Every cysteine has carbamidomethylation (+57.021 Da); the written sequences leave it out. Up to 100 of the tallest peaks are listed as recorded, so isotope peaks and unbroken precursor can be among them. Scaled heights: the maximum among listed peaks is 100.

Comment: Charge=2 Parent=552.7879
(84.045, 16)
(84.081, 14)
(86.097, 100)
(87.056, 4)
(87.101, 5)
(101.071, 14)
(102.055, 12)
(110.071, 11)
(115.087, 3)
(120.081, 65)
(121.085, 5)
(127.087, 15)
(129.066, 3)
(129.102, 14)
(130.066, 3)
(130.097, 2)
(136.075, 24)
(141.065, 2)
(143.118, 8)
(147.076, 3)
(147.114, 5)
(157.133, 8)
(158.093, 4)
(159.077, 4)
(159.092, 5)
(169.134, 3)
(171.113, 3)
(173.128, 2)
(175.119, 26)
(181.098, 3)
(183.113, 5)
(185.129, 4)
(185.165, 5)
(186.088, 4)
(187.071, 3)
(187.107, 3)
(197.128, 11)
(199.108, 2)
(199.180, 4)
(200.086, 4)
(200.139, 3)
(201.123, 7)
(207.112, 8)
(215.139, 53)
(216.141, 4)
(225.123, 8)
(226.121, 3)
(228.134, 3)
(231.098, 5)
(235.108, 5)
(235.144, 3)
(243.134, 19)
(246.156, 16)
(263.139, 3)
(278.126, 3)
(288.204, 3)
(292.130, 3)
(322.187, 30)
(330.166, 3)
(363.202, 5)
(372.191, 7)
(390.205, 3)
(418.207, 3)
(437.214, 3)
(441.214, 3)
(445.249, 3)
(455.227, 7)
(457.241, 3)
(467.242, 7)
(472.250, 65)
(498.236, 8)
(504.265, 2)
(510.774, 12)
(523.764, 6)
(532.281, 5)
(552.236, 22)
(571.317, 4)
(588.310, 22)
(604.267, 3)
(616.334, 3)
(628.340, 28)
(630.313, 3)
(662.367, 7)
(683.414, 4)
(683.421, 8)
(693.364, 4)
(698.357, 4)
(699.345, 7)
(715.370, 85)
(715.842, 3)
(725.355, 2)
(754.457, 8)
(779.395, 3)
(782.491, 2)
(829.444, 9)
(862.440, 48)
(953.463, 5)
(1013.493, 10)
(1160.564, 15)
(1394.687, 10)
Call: ELFSGVPEAR
Posterior probability: 99%
Modifications: none; Formula: C49H77N13O16; Theoretical neutral mass: 1103.5611 Da; Mass error: +0.1 ppm; Share of listed intensity explained: 57%; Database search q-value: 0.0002; Protein: UvrABC system protein A (uvrA, Q9HWG0); Residues: 713-722; Species: Pseudomonas aeruginosa; Precursor neutral mass: 1103.561 Da
Labelled peaks:
- immonium E-H2O, 84.045
- immonium L/I, 86.097
- immonium L/I M+1, 87.101
- a1, 102.055
- immonium F, 120.081
- immonium F M+1, 121.085
- y1-NH3, 158.093
- int(VP-CO), 169.134
- y1, 175.119
- int(VP), 197.128
- int(FS-CO), 207.112
- a2, 215.139
- a2 M+1, 216.141
- b2-H2O, 225.123
- int(FS), 235.108
- b2, 243.134
- y2, 246.156
- int(FSG), 292.130
- b3-H2O, 372.191
- b3, 390.205
- y4-NH3, 455.227
- y4, 472.250
- y5, 571.317
- y6, 628.340
- y7, 715.370
- y8, 862.440

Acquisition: Sample organism: Pseudomonas aeruginosa BWHPSA046. The sample: strain: PAO1; material: total cell lysate; extract: streptavidin enrichment of desthiobiotin-clicked proteins. The proteins were cleaved with trypsin. Instrument | Q Exactive Plus. Processing: isotope clusters collapsed and converted to charge 1; other peaks left as measured.